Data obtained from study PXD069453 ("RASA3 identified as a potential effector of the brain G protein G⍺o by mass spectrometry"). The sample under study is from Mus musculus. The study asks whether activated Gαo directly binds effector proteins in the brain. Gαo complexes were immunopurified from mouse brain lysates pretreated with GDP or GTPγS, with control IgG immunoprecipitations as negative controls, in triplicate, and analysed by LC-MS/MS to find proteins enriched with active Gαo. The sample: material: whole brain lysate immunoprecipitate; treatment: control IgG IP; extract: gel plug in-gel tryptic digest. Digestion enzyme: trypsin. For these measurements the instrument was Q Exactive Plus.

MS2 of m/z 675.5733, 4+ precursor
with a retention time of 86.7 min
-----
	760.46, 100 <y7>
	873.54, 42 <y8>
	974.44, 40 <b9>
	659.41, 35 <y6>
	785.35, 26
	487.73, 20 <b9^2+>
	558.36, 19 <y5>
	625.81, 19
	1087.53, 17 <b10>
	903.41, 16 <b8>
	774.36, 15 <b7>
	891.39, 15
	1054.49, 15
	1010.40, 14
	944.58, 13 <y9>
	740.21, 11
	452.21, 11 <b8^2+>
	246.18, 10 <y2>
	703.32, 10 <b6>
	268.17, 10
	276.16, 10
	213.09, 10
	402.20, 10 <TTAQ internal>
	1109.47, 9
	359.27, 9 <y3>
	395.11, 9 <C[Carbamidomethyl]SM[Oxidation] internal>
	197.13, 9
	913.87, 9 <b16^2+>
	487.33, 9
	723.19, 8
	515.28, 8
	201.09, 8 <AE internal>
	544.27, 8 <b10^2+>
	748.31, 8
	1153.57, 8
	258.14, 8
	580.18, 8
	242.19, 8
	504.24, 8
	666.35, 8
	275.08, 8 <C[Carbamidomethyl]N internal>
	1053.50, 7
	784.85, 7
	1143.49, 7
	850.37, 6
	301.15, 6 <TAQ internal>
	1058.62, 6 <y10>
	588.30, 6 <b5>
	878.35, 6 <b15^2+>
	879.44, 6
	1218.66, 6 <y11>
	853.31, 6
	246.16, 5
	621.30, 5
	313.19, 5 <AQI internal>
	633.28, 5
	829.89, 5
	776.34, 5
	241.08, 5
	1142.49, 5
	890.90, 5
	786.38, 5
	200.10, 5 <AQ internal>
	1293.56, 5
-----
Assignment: KKTDDDAEAIC[Carbamidomethyl]SM[Oxidation]C[Carbamidomethyl]NALTTAQIVK [near certain, 99%]
Monoisotopic mass: 2698.2612 Da; Explained intensity: 59%; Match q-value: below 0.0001; Organism: Mus musculus